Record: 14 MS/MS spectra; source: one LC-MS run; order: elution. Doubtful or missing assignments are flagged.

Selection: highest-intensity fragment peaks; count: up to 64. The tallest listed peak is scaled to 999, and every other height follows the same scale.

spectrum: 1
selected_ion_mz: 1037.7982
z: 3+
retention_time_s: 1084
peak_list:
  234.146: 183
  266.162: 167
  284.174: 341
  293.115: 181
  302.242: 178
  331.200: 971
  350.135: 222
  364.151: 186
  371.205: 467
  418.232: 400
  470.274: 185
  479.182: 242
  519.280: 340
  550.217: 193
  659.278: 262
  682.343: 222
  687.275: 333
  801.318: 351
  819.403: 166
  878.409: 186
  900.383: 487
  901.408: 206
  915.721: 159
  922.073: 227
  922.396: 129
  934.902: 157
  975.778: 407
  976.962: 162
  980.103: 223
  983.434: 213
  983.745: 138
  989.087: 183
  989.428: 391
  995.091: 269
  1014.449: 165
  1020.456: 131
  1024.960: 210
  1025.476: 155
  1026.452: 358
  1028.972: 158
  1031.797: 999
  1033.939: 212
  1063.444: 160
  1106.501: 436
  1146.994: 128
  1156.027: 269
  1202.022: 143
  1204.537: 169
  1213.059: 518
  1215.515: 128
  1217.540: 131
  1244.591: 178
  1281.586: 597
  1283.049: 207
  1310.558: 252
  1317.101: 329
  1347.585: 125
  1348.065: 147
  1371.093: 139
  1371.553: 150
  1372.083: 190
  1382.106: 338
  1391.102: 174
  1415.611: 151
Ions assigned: no assignments
Candidates: unknown

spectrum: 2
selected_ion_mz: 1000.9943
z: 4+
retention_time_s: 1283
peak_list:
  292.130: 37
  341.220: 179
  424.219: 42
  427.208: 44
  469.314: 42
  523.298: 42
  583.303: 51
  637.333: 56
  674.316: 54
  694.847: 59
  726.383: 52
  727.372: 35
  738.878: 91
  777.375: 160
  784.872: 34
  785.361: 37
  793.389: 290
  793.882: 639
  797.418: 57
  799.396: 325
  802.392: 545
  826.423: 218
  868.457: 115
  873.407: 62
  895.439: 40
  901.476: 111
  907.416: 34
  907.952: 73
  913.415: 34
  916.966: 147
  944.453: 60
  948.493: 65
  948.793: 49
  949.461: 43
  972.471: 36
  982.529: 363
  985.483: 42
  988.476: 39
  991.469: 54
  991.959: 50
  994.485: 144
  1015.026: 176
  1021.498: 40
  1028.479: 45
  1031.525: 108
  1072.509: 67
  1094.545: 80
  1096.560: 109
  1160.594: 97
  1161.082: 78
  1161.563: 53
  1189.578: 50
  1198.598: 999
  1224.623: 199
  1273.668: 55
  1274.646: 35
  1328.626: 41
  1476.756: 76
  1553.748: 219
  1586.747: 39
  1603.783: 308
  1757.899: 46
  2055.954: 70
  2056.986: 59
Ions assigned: 424.219 -> y4, 674.316 -> y6 +SY, 873.407 -> y8 +AQ, 944.453 -> y9 +A, 1072.509 -> y10 +Q, 1328.626 -> y12 +QQ, 1553.748 -> y14 +PQ, 777.375 -> y14++, 895.439 -> b7, 1476.756 -> b12, 738.878 -> b12++, 916.966 -> b16++, 1015.026 -> b18++ +PV, 1096.560 -> b19++ +Y, 1160.594 -> b20++ +Q, 1224.623 -> b21++ +Q, 785.361 -> y7-NH3, 907.952 -> b16-H2O++
Candidates:
1. RPQEQQQPPHHIPTSAPVYQQPQQQQAAQSYGGYK (prob. 0.90)
Modified residues: none; Explained intensity: 23%; Cleavages seen: 13 of 34; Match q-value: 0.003; Order not fixed by the main ion series: R1-Q7, P8-I12, P13-A16, P17-V18, P22-Q23, A28-Q29, S30-Y31, G32-K35

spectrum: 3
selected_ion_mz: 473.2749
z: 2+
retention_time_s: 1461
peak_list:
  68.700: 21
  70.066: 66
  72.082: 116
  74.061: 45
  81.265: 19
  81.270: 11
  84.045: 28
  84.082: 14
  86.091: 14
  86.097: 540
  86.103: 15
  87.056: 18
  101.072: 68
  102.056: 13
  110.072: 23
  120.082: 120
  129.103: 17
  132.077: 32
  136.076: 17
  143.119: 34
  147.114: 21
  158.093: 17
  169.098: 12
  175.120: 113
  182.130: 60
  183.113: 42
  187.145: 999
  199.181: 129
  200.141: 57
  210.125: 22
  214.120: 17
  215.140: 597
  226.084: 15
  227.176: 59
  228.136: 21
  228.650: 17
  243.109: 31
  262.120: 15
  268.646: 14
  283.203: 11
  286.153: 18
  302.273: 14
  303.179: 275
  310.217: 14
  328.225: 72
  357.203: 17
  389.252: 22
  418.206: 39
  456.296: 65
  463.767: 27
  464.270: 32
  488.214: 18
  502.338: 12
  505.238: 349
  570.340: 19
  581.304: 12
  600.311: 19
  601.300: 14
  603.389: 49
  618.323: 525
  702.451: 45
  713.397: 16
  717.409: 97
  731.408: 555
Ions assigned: no assignments
Candidates: unassigned

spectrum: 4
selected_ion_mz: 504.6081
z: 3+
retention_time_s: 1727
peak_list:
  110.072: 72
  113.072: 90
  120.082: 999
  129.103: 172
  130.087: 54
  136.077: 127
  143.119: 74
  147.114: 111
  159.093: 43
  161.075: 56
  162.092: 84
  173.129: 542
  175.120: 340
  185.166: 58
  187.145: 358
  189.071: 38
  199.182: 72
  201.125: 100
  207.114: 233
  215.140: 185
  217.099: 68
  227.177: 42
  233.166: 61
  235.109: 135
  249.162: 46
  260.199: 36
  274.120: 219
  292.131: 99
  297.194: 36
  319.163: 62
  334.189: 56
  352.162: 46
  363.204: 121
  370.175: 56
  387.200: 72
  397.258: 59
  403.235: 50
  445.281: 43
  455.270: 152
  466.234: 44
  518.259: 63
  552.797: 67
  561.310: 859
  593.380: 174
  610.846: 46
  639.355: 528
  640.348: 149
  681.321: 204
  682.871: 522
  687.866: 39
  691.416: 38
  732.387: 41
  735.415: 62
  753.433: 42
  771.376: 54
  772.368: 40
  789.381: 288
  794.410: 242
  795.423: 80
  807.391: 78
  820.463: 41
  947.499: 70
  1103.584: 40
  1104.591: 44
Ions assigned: no assignments
Candidates: none found

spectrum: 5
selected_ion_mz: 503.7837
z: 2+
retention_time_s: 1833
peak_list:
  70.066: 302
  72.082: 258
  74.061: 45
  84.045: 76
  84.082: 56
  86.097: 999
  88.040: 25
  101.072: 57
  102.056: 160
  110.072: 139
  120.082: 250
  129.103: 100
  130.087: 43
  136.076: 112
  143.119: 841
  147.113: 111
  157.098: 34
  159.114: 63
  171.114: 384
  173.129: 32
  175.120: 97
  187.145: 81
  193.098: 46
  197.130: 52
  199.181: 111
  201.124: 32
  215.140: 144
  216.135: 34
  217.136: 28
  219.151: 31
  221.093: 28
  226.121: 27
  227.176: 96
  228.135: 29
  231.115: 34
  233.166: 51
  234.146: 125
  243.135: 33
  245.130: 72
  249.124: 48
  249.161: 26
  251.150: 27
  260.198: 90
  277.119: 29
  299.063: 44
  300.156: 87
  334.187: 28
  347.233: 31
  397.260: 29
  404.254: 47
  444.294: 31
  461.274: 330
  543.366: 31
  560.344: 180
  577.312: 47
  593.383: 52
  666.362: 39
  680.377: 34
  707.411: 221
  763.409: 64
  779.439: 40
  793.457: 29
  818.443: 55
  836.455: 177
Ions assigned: no assignments
Candidates: no reliable match

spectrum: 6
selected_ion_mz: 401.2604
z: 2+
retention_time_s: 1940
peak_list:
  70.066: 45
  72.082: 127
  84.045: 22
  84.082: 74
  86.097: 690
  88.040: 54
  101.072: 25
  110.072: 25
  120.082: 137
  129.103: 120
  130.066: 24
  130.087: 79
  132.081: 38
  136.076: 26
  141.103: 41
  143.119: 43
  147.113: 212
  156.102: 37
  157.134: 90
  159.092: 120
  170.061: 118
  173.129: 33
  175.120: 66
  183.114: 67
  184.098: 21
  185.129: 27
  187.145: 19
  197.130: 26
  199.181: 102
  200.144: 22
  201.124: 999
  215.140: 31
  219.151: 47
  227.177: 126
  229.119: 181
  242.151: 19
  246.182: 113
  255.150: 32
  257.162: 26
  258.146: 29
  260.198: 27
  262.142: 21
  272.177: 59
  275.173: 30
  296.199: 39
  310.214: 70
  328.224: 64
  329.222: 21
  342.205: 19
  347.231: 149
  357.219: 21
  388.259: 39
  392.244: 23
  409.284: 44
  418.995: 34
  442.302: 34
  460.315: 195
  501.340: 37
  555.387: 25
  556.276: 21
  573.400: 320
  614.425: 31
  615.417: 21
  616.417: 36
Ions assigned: 147.113 -> y1 +K, 246.182 -> y2 +V, 347.231 -> y3 +T, 460.315 -> y4 +L, 573.400 -> y5 +L, 229.119 -> b2 +DL, 342.205 -> b3 +L, 129.103 -> y1-H2O, 130.087 -> y1-NH3, 329.222 -> y3-H2O, 442.302 -> y4-H2O, 555.387 -> y5-H2O, 88.040 -> a1, 201.124 -> a2, 187.145 -> internal LT-CO, 197.130 -> internal LT-H2O, 199.181 -> internal LL-CO, 215.140 -> internal LT, 227.177 -> internal LL, 310.214 -> internal LLT-H2O, 328.224 -> internal LLT, 72.082 -> imm. V, 84.082 -> imm. K-NH3, 86.097 -> imm. L/I
Candidates:
1. DLLLTVK (prob. 0.75)
2. none of these (prob. 0.25)

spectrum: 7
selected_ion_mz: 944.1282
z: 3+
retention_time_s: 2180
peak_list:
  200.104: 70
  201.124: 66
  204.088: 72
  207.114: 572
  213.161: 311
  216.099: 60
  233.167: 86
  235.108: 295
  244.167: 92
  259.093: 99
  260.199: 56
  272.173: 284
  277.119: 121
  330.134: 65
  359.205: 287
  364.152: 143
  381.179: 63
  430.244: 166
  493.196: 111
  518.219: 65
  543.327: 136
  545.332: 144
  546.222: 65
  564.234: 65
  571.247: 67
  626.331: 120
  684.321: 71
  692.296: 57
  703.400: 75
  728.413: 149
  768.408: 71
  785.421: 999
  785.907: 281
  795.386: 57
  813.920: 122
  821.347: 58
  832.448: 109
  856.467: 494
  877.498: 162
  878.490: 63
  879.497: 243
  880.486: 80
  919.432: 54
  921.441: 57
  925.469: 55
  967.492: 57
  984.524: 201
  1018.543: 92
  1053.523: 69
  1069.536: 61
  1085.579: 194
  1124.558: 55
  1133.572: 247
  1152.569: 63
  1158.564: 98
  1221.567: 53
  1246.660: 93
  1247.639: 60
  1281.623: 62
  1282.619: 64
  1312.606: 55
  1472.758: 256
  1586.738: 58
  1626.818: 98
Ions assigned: no assignments
Candidates: not identified

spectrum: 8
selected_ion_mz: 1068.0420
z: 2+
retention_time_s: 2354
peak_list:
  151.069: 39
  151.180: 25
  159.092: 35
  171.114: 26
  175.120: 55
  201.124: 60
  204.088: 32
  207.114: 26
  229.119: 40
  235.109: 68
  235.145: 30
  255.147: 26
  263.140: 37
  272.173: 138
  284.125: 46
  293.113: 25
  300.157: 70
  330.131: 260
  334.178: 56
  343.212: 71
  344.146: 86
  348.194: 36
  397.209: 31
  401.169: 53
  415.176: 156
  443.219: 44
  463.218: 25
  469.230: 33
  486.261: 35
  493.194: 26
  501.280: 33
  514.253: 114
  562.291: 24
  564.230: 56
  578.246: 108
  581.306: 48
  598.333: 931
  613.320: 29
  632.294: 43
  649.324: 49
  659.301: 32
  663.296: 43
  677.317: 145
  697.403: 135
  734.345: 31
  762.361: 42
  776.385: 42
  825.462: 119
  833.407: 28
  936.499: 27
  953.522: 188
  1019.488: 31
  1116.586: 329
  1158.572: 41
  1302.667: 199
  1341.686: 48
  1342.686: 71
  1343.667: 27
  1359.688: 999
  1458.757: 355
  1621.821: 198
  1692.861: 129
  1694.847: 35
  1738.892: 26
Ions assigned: no assignments
Candidates: unassigned

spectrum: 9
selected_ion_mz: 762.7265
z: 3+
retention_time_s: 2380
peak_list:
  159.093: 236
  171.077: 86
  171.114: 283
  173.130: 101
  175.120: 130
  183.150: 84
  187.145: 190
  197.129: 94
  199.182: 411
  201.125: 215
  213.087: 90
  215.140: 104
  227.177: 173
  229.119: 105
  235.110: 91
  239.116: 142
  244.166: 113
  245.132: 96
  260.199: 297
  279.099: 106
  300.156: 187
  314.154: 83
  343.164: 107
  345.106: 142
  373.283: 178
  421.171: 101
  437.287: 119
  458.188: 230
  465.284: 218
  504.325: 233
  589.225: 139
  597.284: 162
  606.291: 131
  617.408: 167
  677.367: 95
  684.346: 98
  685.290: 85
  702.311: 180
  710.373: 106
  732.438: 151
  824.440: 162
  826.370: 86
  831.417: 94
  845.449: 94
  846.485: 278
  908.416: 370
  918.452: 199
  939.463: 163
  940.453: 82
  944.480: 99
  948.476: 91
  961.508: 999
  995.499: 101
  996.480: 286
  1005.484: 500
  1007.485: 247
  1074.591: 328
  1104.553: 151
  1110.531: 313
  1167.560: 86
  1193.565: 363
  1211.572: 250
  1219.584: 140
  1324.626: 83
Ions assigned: no assignments
Candidates: no confident match

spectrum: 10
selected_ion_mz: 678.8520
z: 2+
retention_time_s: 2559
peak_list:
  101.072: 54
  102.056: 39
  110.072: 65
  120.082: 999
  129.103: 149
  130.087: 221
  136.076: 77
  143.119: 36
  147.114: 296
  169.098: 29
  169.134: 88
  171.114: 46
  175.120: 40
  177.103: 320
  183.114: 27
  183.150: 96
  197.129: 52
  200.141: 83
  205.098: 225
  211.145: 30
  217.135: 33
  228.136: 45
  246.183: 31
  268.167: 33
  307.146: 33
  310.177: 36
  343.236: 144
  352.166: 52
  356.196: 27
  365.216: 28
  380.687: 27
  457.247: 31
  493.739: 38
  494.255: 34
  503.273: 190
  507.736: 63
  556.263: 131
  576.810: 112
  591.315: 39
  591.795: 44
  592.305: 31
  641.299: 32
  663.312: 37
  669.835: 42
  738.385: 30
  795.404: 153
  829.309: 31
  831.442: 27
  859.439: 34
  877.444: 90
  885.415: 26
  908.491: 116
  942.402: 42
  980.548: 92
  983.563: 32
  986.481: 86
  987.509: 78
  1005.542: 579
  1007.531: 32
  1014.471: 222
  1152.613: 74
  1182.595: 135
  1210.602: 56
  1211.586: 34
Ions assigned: no assignments
Candidates: unknown

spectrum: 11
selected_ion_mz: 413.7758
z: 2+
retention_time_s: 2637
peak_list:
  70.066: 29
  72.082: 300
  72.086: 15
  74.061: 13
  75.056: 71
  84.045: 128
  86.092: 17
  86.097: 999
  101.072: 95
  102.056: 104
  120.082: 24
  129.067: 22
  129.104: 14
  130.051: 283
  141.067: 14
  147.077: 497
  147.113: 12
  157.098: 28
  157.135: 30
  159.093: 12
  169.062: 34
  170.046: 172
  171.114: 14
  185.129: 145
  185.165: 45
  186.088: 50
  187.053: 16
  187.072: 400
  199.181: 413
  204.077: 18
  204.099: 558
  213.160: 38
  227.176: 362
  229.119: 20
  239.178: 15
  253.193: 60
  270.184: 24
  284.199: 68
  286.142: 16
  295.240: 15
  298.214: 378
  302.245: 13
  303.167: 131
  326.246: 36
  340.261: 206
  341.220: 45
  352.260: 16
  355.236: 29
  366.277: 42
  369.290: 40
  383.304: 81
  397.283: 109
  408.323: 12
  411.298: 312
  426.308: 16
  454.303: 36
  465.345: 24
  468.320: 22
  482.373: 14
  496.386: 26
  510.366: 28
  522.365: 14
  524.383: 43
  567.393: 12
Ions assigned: 147.077 -> y1 +Q, 204.099 -> y2 +G, 303.167 -> y3 +V, 227.176 -> b2 +LL, 340.261 -> b3 +L, 411.298 -> b4 +A, 524.383 -> b5 +I, 129.067 -> y1-H2O, 130.051 -> y1-NH3, 186.088 -> y2-H2O, 187.072 -> y2-NH3, 286.142 -> y3-NH3, 199.181 -> a2, 383.304 -> a4, 496.386 -> a5, 129.104 -> internal VG-CO, 157.098 -> internal VG, 157.135 -> internal LA-CO, 185.129 -> internal LA, 185.165 -> internal IV-CO, 213.160 -> internal IV, 270.184 -> internal IVG, 284.199 -> internal AIV, 298.214 -> internal LLA, 341.220 -> internal AIVG, 397.283 -> internal LAIV, 72.082 -> imm. V, 84.045 -> imm. Q-NH3, 86.097 -> imm. L/I, 101.072 -> imm. Q
Candidates:
1. LLLAIVGQ (prob. 0.80)
2. none of these (prob. 0.20)

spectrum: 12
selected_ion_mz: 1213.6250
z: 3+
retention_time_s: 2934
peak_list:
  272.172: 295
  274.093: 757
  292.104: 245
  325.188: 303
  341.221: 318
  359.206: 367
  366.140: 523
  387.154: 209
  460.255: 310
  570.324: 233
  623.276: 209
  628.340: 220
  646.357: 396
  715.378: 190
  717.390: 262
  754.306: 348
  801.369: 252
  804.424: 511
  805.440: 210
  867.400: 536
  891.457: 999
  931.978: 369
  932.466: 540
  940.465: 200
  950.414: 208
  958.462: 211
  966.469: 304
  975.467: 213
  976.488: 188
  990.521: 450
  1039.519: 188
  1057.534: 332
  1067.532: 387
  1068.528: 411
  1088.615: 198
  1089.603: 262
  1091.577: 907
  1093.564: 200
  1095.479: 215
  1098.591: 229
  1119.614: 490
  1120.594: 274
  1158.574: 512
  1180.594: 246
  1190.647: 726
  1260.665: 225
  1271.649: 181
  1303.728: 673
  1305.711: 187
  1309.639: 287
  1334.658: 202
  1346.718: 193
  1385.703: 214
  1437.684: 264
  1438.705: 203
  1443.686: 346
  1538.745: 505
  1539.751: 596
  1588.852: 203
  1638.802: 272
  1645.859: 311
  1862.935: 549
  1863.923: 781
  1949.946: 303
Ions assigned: no assignments
Candidates: no confident match

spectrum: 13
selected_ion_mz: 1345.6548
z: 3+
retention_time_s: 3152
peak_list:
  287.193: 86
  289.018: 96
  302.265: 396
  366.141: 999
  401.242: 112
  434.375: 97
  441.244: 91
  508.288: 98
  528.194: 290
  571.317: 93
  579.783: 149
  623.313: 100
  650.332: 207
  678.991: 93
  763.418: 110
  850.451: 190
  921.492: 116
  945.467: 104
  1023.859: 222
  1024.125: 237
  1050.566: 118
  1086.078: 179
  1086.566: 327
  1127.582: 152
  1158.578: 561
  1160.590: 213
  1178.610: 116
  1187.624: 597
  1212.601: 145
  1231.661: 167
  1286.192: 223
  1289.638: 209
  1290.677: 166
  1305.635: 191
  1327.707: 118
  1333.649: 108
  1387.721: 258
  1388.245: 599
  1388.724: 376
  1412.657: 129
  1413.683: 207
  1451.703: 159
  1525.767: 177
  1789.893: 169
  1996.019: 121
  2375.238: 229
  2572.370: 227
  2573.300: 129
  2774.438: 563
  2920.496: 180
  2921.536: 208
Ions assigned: no assignments
Candidates: unidentified

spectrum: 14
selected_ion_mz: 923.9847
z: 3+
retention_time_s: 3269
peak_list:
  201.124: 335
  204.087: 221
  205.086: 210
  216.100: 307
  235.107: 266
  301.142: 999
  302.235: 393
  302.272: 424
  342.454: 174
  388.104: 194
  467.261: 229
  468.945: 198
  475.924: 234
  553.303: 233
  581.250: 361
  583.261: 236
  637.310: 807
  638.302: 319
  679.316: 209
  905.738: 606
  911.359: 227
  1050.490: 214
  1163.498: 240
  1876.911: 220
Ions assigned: no assignments
Candidates: not identified

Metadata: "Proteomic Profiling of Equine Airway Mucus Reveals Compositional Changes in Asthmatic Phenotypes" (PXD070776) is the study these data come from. The sample was sourced from Equus caballus. The study asks how the protein composition of airway mucus changes in equine asthma. Mucus was isolated from bronchoalveolar lavage fluid of healthy horses and of horses with mild to moderate or severe asthma, mostly in technical triplicate, and quantified by label-free proteomics. Recorded for this sample: material: airway mucus from bronchoalveolar lavage fluid; extract: Alcian Blue precipitated mucus pellet, FASP tryptic digest. Digestion of the proteins employed trypsin. MS/MS on Q Exactive HF, fragmentation by HCD.